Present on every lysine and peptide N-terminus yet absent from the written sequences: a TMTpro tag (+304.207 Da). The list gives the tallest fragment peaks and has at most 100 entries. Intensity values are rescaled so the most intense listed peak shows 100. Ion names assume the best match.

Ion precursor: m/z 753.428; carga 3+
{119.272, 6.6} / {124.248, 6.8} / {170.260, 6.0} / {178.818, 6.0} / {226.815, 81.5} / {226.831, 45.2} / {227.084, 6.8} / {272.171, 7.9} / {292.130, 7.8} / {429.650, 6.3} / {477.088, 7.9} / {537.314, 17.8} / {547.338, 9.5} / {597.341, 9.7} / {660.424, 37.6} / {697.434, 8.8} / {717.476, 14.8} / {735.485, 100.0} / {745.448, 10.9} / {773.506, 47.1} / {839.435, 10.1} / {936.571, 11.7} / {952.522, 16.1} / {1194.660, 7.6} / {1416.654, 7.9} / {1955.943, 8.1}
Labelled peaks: 272.171 -> y2; 537.314 -> y5; 547.338 -> b2; 660.424 -> b3; 773.506 -> b4; 839.435 -> y8; 936.571 -> b5; 952.522 -> y9
Likeliest peptide: LEIIYQELINSTPPAPR (confident)
Monoisotopic mass: 2257.2643 Da | Intensity explained: 31% | Bonds covered: 8 of 16 | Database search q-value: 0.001 | Precursor neutral mass: 2257.262 Da | Order not fixed by the main ion series: L1-E2, Q6-L8, N10-T12, P13-A15, P16-R17

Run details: Proteolysis was carried out with trypsin. Data were collected on Orbitrap Fusion Lumos.